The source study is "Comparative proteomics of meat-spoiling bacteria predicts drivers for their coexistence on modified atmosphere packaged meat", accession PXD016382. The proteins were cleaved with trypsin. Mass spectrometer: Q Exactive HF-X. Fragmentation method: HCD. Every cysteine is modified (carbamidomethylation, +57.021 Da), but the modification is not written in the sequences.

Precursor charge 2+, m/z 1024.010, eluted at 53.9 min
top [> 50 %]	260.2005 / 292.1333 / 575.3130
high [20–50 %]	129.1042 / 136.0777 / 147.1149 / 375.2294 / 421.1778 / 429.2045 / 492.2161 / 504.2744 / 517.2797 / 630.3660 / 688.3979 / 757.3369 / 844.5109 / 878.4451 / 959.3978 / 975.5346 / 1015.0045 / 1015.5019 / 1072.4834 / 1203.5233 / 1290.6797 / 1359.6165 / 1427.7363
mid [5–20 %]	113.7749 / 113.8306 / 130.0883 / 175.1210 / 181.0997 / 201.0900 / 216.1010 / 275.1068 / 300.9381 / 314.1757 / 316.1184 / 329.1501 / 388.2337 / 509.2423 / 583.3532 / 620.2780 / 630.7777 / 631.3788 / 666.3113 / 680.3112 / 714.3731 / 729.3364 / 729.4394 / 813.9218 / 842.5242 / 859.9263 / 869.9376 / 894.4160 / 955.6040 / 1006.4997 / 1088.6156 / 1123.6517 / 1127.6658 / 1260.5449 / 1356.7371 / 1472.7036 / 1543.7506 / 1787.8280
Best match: YQEAQHSDIMGVLAEDIK
Assignment confidence: 99%
Mods: none
Elemental formula: C88H139N23O31S
Calculated monoisotopic mass: 2045.9728 Da
Explained intensity: 75%
Backbone bonds with an ion: 15 of 17
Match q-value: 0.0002
Order not shown by the fragments: Y1-Q2, S7-D8
Fragment annotation:
129.10,y1-H2O
130.09,y1-NH3
136.08,imm. Y
147.11,y1
260.20,y2
275.11,b2-NH3
292.13,b2
316.12,int. AED
329.15,int. QEA
375.23,y3
421.18,b3
429.20,int. LAED
492.22,b4
504.27,y4
575.31,y5
620.28,b5
630.78,b11++
680.31,b12++
688.40,y6
714.37,y13++
729.34,a6
757.34,b6
813.92,y15++
869.94,y16-NH3++
878.45,y16++
894.42,b16++
959.40,b8
975.53,y9
1015.00,parent-H2O++
1015.50,parent-NH3++
1072.48,b9
1088.62,y10
1203.52,b10
1260.54,b11
1290.68,y12
1359.62,b12
1427.74,y13
1472.70,b13
1543.75,b14
1787.83,b16
Probably mixed in: AEIETM[+15.9949]NDGDILVLENVR, 2+, precursor 1024.01. Ions: y1 175.12, b2 201.09, b3 314.18, y3 388.23, y4 517.28, y5 630.37, y6 729.44, y7 842.52, y8 955.60, y12 1356.74